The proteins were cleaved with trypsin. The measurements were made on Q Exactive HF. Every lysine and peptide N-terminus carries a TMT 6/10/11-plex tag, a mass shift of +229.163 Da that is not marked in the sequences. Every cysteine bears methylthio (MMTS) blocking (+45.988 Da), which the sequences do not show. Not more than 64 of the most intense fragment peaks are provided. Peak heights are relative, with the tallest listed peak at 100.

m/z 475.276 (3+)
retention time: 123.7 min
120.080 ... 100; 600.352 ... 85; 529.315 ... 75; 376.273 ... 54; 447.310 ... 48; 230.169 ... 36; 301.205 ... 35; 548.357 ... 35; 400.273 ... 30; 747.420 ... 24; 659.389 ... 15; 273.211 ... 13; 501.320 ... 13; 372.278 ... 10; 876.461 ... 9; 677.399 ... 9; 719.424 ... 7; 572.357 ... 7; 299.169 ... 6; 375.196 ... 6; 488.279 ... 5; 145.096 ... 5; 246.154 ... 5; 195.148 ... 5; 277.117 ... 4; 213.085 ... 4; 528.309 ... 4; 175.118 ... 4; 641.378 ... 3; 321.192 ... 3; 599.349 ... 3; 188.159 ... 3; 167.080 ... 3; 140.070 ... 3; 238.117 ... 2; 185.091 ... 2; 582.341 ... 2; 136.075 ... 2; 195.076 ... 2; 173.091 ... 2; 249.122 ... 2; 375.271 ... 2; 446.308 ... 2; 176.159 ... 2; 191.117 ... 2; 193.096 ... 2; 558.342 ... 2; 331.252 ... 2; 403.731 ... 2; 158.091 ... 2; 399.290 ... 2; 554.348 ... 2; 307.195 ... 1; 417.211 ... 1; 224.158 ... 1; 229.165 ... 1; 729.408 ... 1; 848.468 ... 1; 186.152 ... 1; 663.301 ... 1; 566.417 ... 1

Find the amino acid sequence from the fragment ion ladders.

The 3+ precursor at m/z 475.276 corresponds to a neutral mass of 1422.806 Da.

For the y series, read from the C-terminus and start from water plus a proton (19.018):
y1 376.273: +357.255 = K(+229.16)
y2 447.310: +71.037 = A
y3 548.357: +101.047 = T
y4 677.399: +129.042 = E
End of the y ladder to MH+: 746.41 = a gap, not read here

For the b series, read from the N-terminus and start from a proton (1.007):
b1 301.205: +300.198 = A with the terminal +229.16
b2 400.273: +99.068 = V
b3 529.315: +129.042 = E
b4 600.352: +71.037 = A
b5 747.420: +147.068 = F
b6 876.461: +129.041 = E
Remainder from the last b ion to MH+ minus water: 529.34 = a gap, not read here

For the matched peptide, AVEAFETAK, the calculated mass is 1422.812 Da.

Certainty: 0.99
Fragment assignments: y1 (376.27), y2 (447.31), y2^2+ (224.16), y3 (548.36), y4 (677.40), b1 (301.21), b2 (400.27), b3 (529.32), b4 (600.35), b5 (747.42), b6 (876.46), y4-H2O (659.39), y5-H2O^2+ (403.73), b4-H2O (582.34), b5-H2O (729.41), a1 (273.21), a2 (372.28), a3 (501.32), a4 (572.36), a5 (719.42), a6 (848.47), int(TA-CO) (145.10), int(TA) (173.09), int(FE-CO) (249.12), int(FE) (277.12), imm. F (120.08), tag ion (230.17)